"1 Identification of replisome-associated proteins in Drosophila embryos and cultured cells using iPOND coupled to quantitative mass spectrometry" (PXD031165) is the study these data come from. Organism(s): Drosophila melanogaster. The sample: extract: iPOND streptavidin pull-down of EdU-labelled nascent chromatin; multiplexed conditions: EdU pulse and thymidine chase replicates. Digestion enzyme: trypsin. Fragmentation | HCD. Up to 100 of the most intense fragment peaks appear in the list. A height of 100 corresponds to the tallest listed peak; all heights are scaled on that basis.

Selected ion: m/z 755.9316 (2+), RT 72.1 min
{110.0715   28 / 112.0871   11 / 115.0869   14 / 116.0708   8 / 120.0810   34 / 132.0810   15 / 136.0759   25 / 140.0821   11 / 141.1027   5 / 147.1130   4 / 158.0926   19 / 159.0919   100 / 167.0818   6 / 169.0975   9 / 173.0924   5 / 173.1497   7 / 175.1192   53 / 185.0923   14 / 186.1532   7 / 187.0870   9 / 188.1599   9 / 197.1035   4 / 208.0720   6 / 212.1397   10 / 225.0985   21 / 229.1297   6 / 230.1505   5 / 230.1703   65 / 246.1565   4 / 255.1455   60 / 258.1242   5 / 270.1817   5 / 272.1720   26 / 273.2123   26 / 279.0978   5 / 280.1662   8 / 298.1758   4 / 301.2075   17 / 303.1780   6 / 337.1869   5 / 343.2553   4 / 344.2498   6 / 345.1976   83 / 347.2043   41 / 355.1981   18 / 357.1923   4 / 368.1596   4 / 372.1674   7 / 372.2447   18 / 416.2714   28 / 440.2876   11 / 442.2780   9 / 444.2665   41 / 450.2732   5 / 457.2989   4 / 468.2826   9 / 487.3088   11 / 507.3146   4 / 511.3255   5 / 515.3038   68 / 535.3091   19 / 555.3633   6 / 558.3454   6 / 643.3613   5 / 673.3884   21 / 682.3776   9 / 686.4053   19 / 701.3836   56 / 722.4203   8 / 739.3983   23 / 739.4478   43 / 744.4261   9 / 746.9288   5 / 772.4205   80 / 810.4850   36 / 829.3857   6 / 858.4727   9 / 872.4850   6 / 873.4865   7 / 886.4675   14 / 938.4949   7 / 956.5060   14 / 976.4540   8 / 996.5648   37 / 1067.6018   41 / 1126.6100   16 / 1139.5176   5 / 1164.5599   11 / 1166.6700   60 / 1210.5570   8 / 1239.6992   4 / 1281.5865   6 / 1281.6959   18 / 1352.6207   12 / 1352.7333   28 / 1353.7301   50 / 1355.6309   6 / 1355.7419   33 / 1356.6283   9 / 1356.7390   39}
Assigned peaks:
175.1192,y1 +R
272.1720,y2 +P
442.2780,y4 +GL
555.3633,y5 +I
739.4478,y7 +PS
810.4850,y8 +A
996.5648,y9 +W
1067.6018,y10 +A
1166.6700,y11 +V
345.1976,b1 +[+229.1629]-D
444.2665,b2 +V
515.3038,b3 +A
701.3836,b4 +W
772.4205,b5 +A
956.5060,b7 +PS
1126.6100,b9 +IG
1239.6992,b10 +L
158.0926,y1-17
255.1455,y2-17
722.4203,y7-17
938.4949,b7-18
416.2714,a2
487.3088,a3
673.3884,a4
744.4261,a5
746.9288,parent-18^2+
141.1027,internal AP-28
167.0818,internal PS-18
169.0975,internal AP
185.0923,internal PS
258.1242,internal AW
280.1662,internal PSI-18
298.1758,internal PSI
355.1981,internal PSIG
357.1923,internal VAW
468.2826,internal PSIGL
112.0871,imm(R-17)
159.0919,imm(W)
230.1703,intact tag
Likeliest peptide: [+229.1629]-DVAWAPSIGLPR [99%]
Mods: a TMT 6/10/11-plex tag on the N-terminus
Chemical formula: C67[13C]4H112N17[15N]O18
Calculated mass: 1509.8507 Da
Precursor error: -1.3 ppm
Share of listed intensity explained: 59%
Bonds covered: 10 of 11
Protein match: Protein SEC13 homolog (Sec13, Q9V3J4)
Neutral mass: 1509.849 Da
Residues the ladder does not order: P6-S7